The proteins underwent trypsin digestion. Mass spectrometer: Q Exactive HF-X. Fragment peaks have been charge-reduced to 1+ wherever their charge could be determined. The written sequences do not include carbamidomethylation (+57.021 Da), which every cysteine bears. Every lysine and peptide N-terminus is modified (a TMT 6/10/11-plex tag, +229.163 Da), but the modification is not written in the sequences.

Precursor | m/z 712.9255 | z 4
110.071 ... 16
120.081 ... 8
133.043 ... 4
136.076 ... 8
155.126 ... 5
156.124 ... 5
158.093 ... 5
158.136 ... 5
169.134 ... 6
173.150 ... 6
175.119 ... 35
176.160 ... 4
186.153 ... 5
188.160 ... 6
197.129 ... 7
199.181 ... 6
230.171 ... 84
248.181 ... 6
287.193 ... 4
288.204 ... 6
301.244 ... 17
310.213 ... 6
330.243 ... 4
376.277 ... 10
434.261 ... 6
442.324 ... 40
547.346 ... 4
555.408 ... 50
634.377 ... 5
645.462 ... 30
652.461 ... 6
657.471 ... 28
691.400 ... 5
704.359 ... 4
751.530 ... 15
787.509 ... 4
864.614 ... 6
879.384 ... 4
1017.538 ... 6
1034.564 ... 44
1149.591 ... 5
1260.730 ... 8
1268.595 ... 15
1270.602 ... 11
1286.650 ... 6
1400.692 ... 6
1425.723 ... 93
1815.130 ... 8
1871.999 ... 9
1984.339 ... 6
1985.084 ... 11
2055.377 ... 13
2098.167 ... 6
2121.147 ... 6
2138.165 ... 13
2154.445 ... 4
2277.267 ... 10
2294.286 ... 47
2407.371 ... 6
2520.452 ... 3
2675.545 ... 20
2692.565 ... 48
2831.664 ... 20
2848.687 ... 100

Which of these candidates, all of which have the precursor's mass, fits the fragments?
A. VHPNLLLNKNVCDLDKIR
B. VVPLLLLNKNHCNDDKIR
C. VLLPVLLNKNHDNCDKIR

Option: C; peptide: VLLPVLLNKNHDNCDKIR. The matched b and y ions number 5 for A, 13 for B and 20 for C.

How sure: 99%
Explained peaks:
175.119 y1
288.204 y2
645.462 y3
1034.564 y6
1149.591 y7
1286.650 y8
1400.692 y9
1871.999 y11
1985.084 y12
2098.167 y13
2294.286 y15
2407.371 y16
2520.452 y17
1260.730 y17(2+)
442.324 b2
555.408 b3
652.461 b4
751.530 b5
864.614 b6
1815.130 b12
158.093 y1-NH3
1017.538 y6-NH3
2277.267 y15-NH3
301.244 a1
2848.687 parent
169.134 PV-CO internal
197.129 PV internal
310.213 LPV internal
110.071 immonium H
133.043 immonium C(cam)
230.171 tag ion